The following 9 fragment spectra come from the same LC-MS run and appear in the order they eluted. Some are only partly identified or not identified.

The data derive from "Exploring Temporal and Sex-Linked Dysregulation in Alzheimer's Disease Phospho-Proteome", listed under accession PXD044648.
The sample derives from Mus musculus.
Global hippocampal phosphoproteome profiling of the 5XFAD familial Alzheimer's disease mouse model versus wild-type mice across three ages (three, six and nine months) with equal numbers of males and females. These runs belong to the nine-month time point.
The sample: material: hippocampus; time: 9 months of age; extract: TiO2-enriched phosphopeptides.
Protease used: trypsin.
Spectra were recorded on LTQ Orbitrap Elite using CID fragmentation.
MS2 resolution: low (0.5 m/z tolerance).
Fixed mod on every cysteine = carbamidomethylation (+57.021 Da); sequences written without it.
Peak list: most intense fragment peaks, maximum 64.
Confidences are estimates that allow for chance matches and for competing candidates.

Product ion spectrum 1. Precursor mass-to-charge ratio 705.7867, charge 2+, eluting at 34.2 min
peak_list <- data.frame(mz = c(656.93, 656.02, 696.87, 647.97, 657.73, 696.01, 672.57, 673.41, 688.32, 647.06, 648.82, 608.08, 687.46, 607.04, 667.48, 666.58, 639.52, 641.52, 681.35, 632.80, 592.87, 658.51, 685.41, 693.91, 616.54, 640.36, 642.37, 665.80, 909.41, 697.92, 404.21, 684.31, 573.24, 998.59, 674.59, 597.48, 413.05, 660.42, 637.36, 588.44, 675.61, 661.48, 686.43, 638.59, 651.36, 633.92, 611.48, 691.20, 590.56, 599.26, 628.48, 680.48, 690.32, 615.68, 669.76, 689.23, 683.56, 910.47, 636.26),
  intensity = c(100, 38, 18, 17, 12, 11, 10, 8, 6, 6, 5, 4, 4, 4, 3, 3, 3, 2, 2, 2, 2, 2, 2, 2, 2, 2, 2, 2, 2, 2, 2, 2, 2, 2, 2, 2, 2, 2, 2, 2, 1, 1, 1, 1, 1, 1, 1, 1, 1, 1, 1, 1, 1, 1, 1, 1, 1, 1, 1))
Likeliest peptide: HCDSIARS[+79.9663]PCK
Estimated confidence: fairly confident, 90%
Runners-up: HCDS[+79.9663]IARSPCK (doubtful, 5%)
Monoisotopic mass: 1409.5581 Da
Taxon: Mus musculus
Fragment matches (best match):
656.93 → precursor-H3PO4 2+
696.87 → precursor-H2O 2+
909.41 → b8-H3PO4
910.47 → b8-H3PO4 isotope

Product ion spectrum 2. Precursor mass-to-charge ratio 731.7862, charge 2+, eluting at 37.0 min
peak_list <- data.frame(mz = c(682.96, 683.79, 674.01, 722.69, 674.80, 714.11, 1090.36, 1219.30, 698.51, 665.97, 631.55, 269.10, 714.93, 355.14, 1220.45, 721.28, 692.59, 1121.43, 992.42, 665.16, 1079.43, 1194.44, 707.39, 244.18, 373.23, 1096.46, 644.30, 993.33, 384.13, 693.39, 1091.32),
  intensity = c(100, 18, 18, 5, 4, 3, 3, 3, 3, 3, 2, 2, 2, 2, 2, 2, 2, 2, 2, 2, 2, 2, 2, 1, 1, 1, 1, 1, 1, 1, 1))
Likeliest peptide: MHDSHLS[+79.9663]SDEPK
Estimated confidence: tentative, 55%
Runners-up: MHDSHLSS[+79.9663]DEPK (tentative, 40%)
Taxon: Mus musculus
Fragment matches (best match):
244.18 → y2
269.10 → b2
373.23 → y3
384.13 → b3
644.30 → y6-H3PO4
682.96 → precursor-H3PO4 2+
721.28 → b6
722.69 → precursor-H2O 2+
992.42 → b9-H3PO4
993.33 → b9-H3PO4 isotope
1090.36 → b9
1091.32 → b9 isotope
1096.46 → y10-H3PO4
1121.43 → b10-H3PO4
1219.30 → b10
1220.45 → b10 isotope

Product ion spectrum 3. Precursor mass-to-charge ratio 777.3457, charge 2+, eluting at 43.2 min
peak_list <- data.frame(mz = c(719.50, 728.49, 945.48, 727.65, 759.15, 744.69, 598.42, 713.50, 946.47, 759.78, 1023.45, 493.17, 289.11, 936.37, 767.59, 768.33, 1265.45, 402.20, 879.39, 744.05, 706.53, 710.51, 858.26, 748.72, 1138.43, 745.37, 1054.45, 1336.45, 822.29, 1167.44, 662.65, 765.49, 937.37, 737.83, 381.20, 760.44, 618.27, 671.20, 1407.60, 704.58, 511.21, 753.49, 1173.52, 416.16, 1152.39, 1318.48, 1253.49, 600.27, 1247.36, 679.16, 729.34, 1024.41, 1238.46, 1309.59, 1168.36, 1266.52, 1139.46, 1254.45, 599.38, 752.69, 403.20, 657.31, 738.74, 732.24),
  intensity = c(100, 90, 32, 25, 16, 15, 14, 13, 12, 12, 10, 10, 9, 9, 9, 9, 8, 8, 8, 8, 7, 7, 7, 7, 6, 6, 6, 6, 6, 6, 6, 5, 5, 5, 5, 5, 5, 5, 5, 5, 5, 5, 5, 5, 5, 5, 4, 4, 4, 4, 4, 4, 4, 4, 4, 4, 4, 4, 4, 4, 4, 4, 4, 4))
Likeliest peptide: GATADDSGGGS[+79.9663]PVLAAK
Estimated confidence: confident, 99%
Monoisotopic mass: 1552.6770 Da
Taxon: Mus musculus
Fragment matches:
289.11 → y3
402.20 → y4
416.16 → b5
598.42 → y6
599.38 → y6 isotope
600.27 → b7-H2O
618.27 → b7
657.31 → b8-H2O
713.50 → y15 2+
728.49 → precursor-H3PO4 2+
732.24 → b9
768.33 → precursor-H2O 2+
822.29 → y8
858.26 → b11-H3PO4
879.39 → y9
936.37 → y10
937.37 → y10 isotope
1023.45 → y11
1024.41 → y11 isotope
1054.45 → b13-H3PO4
1138.43 → y12
1139.46 → y12 isotope
1152.39 → b13
1167.44 → b14-H3PO4
1168.36 → b14-H3PO4 isotope
1238.46 → b15-H3PO4
1247.36 → b14-H2O
1253.49 → y13
1254.45 → y13 isotope
1265.45 → b14
1266.52 → b14 isotope
1309.59 → b16-H3PO4
1318.48 → b15-H2O
1336.45 → b15

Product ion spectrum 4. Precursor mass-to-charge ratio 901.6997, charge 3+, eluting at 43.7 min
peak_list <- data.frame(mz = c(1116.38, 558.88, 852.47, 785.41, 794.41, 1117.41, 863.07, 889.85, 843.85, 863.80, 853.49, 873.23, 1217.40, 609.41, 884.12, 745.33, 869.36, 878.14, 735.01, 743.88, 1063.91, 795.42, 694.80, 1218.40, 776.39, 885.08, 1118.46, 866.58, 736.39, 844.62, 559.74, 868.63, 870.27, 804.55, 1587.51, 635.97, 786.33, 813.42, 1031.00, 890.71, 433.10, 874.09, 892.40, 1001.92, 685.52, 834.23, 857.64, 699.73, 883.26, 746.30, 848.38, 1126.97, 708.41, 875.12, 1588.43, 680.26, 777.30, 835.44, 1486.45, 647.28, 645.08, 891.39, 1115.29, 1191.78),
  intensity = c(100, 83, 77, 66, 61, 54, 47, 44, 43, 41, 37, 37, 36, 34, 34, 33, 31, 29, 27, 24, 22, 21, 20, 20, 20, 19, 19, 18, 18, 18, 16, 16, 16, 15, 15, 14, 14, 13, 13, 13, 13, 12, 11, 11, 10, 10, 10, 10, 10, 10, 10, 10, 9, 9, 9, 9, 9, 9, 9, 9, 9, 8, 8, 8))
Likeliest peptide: SADAGS[+79.9663]QKDSDDSAATPQDETIEER
Estimated confidence: tentative, 45%
Runners-up: S[+79.9663]ADAGSQKDSDDSAATPQDETIEER (doubtful, 30%); SADAGSQKDS[+79.9663]DDSAATPQDETIEER (doubtful, 10%); SADAGSQKDSDDS[+79.9663]AATPQDETIEER (doubtful, 5%)
Taxon: Mus musculus
Fragment matches (best match):
433.10 → y3
558.88 → y9 2+
609.41 → y10 2+
647.28 → y5
680.26 → y12 2+
694.80 → b15-H3PO4 2+
708.41 → b14 2+
743.88 → b15 2+
745.33 → b16-H3PO4 2+
776.39 → y6
777.30 → y6 isotope
785.41 → b16-H2O 2+
794.41 → b16 2+
869.36 → precursor-H3PO4 3+
891.39 → y7
1116.38 → y9
1117.41 → y9 isotope
1126.97 → b22-H2O 2+
1217.40 → y10
1218.40 → y10 isotope
1486.45 → b15
1587.51 → b16
1588.43 → b16 isotope

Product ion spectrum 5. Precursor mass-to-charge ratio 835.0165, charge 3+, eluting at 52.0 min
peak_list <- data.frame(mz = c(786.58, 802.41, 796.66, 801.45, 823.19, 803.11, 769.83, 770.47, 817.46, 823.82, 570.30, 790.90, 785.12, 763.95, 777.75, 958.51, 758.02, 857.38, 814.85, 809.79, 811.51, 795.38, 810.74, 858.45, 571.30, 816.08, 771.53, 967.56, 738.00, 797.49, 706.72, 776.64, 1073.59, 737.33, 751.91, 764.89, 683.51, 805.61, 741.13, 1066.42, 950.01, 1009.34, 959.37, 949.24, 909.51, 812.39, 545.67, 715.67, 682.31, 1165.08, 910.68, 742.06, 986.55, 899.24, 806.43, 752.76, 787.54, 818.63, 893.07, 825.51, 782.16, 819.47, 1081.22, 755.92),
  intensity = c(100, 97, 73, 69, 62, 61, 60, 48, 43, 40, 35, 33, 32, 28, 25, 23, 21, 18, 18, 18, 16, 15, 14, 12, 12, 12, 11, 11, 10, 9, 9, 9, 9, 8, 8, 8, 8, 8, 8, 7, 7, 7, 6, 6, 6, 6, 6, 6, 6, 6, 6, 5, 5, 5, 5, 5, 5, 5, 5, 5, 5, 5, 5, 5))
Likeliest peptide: NT[+79.9663]QGGHSRNSS[+79.9663]GSSESSLPNLAR
Estimated confidence: doubtful, 15%
Runners-up: NT[+79.9663]QGGHSRNSSGS[+79.9663]SESSLPNLAR (doubtful, 10%); NT[+79.9663]QGGHS[+79.9663]RNSSGSSESSLPNLAR (doubtful, 10%); NT[+79.9663]QGGHSRNS[+79.9663]SGSSESSLPNLAR (doubtful, 10%)
Fragment matches (best match):
570.30 → y5
571.30 → y5 isotope
683.51 → y6
706.72 → b13-H2O 2+
770.47 → y7
771.53 → y7 isotope
802.41 → precursor-H3PO4 3+
814.85 → b15-H2O 2+
823.82 → b15 2+
857.38 → y8
858.45 → y8 isotope
958.51 → b18-H2O 2+
967.56 → b18 2+
986.55 → y9
1073.59 → y10
1165.08 → b22 2+

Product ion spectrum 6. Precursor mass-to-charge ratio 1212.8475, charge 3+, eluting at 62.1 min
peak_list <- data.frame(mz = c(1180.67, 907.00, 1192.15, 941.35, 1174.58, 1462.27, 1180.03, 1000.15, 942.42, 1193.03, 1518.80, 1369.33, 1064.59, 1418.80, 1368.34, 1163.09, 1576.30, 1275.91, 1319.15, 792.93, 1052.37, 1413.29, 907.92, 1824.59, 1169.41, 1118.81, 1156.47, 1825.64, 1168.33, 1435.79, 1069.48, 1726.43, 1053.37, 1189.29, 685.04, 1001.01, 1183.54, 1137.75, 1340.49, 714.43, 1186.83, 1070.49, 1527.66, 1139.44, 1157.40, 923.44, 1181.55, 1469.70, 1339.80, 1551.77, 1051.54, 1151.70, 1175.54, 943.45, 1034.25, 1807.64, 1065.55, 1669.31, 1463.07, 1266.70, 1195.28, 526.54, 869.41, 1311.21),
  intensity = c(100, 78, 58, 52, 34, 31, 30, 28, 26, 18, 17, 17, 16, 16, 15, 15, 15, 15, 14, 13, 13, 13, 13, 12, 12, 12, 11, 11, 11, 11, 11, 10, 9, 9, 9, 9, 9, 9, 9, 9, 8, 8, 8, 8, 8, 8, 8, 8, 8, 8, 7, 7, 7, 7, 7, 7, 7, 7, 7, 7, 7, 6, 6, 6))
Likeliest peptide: GQNGEDLSTGGAS[+79.9663]PSAEGEPMSESLVQPGHDSEATK
Estimated confidence: fairly confident, 85%
Runners-up: GQNGEDLSTGGASPS[+79.9663]AEGEPMSESLVQPGHDSEATK (doubtful, 15%)
Monoisotopic mass: 3635.5207 Da
Taxon: Mus musculus
Fragment matches (best match):
685.04 → y13 2+
714.43 → b7
792.93 → y15 2+
907.00 → y17 2+
923.44 → y9-H2O
941.35 → y9
942.42 → y9 isotope
1000.15 → y19 2+
1052.37 → y10-NH3
1053.37 → y10-NH3 isotope
1064.59 → y20 2+
1069.48 → y10
1156.47 → b13-H3PO4
1157.40 → b13-H3PO4 isotope
1168.33 → y11
1169.41 → b24-H2O 2+
1180.67 → precursor-H3PO4 3+
1192.15 → y23 2+
1266.70 → y24-H2O 2+
1311.21 → y25 2+
1319.15 → y27-H3PO4 2+
1340.49 → b15-H3PO4
1368.34 → y27 2+ or y13
1413.29 → y29-H3PO4 2+
1418.80 → y28 2+
1462.27 → y29 2+
1469.70 → y30-H3PO4 2+
1518.80 → y30 2+
1551.77 → b31 2+
1576.30 → y31 2+
1669.31 → y33 2+
1726.43 → y34 2+
1807.64 → b19-NH3
1824.59 → b19
1825.64 → b19 isotope

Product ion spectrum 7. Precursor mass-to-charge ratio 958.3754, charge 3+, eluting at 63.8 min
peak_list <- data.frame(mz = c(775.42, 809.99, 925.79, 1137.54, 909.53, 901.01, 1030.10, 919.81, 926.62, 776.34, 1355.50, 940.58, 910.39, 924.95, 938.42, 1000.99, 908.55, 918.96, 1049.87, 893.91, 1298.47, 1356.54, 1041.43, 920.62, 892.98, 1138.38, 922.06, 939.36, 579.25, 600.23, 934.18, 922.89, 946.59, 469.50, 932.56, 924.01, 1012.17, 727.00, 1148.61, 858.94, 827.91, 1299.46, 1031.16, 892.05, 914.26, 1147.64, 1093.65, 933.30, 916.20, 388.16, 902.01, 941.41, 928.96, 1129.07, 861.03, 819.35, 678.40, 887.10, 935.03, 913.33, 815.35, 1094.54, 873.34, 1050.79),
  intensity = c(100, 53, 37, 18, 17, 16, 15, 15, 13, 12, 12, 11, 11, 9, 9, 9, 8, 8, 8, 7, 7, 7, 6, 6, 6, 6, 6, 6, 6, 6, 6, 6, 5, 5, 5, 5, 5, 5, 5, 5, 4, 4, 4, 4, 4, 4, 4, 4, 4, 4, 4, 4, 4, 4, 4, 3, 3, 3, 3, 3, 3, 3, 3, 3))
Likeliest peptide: EIEDLSQSQS[+79.9663]PES[+79.9663]ETDYPVSTDTR
Estimated confidence: tentative, 55%
Runners-up: EIEDLSQSQS[+79.9663]PESET[+79.9663]DYPVSTDTR (doubtful, 25%)
Taxon: Mus musculus
Fragment matches (best match):
579.25 → y5
600.23 → b5
678.40 → y6
775.42 → y7
776.34 → y7 isotope
815.35 → b7
873.34 → y15-H3PO4 2+
919.81 → b16-H3PO4 2+
925.79 → precursor-H3PO4 3+
938.42 → y8
939.36 → y8 isotope
1000.99 → b17-H3PO4 2+
1030.10 → y17 2+
1137.54 → y19 2+ or y10-NH3

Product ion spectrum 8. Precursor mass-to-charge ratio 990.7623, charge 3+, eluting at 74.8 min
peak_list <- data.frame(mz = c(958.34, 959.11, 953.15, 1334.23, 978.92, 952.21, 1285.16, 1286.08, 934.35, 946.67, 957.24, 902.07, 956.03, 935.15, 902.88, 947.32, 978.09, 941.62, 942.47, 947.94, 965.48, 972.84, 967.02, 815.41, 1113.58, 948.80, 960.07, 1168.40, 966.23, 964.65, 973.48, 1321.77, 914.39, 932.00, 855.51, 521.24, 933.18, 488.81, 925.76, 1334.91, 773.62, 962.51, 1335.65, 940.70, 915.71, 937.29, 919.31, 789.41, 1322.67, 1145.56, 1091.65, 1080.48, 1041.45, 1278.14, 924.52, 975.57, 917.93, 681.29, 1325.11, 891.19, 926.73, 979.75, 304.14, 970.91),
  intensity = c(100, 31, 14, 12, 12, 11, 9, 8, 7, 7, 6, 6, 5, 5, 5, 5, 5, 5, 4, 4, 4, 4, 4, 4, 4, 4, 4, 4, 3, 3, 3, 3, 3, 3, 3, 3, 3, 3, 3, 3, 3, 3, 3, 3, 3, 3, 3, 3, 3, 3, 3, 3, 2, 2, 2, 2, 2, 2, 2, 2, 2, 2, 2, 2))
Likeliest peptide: AGSISTLDS[+79.9663]LDFARYSDDGNRETDER
Estimated confidence: doubtful, 35%
Runners-up: AGSISTLDSLDFARYS[+79.9663]DDGNRETDER (doubtful, 25%); AGSIST[+79.9663]LDSLDFARYSDDGNRETDER (doubtful, 10%); AGSIS[+79.9663]TLDSLDFARYSDDGNRETDER (doubtful, 10%)
Fragment matches (best match):
304.14 → y2
958.34 → precursor-H3PO4 3+
973.48 → y16 2+
1113.58 → y18 2+
1278.14 → y21 2+
1285.16 → b24-H3PO4 2+
1321.77 → y22 2+
1334.23 → b24 2+

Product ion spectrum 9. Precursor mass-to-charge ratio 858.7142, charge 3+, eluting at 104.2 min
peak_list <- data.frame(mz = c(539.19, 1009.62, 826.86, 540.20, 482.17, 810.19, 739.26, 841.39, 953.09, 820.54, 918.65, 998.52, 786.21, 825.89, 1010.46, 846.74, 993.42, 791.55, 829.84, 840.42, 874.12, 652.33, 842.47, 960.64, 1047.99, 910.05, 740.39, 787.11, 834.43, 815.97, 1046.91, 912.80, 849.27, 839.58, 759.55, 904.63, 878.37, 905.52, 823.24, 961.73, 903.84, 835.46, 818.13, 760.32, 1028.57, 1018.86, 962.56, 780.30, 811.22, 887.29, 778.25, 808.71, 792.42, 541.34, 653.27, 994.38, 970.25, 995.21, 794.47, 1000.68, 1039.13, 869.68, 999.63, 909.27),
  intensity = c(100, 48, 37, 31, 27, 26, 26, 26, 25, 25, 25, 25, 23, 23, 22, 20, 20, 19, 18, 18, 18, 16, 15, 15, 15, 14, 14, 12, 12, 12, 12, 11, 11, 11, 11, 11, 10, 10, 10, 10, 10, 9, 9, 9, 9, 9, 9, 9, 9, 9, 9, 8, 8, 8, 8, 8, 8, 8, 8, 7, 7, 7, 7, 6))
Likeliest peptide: SLPS[+79.9663]NGELDPDVLESMASLGCFR
Estimated confidence: tentative, 55%
Runners-up: S[+79.9663]LPSNGELDPDVLESMASLGCFR (tentative, 45%)
Taxon: Mus musculus
Fragment matches (best match):
482.17 → y3
539.19 → y4
540.20 → y4 isotope
652.33 → y5
653.27 → y5 isotope
739.26 → y6
740.39 → y6 isotope
791.55 → y14 2+
869.68 → b17-H3PO4 2+
878.37 → b8
909.27 → b17-H2O 2+
970.25 → y17 2+
993.42 → b9
994.38 → b9 isotope
998.52 → y18 2+
1009.62 → b19-H2O 2+
1028.57 → y9